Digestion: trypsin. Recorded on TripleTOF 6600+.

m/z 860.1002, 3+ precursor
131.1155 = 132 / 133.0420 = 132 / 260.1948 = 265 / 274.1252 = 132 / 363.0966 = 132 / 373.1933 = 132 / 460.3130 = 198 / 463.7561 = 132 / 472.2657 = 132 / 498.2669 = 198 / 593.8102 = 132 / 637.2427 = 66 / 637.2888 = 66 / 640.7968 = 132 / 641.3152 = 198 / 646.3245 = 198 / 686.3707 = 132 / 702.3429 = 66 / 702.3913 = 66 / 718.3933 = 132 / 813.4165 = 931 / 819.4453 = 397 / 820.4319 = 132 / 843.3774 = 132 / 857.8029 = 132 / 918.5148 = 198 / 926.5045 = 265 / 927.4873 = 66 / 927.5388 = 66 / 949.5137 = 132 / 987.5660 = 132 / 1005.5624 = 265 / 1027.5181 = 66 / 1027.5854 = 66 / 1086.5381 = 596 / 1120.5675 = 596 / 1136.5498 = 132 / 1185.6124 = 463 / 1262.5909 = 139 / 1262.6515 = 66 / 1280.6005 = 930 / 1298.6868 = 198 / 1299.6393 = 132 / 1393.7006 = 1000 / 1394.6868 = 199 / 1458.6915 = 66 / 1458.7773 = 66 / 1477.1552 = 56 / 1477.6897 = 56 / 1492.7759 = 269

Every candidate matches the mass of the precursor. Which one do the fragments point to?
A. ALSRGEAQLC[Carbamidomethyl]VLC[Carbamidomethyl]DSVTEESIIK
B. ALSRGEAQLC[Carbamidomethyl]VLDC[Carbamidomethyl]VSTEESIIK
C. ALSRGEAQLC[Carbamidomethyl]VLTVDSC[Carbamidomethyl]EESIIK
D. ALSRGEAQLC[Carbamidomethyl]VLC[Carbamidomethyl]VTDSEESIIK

The answer is A.

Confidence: 0.99
Ion assignments: y2 +IK (260.1948), y4 +SI (460.3130), y6 +EE (718.3933), y7 +T (819.4453), y8 +V (918.5148), y9 +S (1005.5624), y10 +D (1120.5675), y11 +C[Carbamidomethyl] (1280.6005), y11(2+) (640.7968), y12 +L (1393.7006), y13 +V (1492.7759), b8 (813.4165), b9 +L (926.5045), b9(2+) (463.7561), b10 +C[Carbamidomethyl] (1086.5381), b11 +V (1185.6124), b12 +L (1298.6868), b13 +C[Carbamidomethyl] (1458.6915), y11-H2O (1262.5909), int. C[Carbamidomethyl]DS (363.0966), int. LC[Carbamidomethyl]V (373.1933), imm(C(cam)) (133.0420)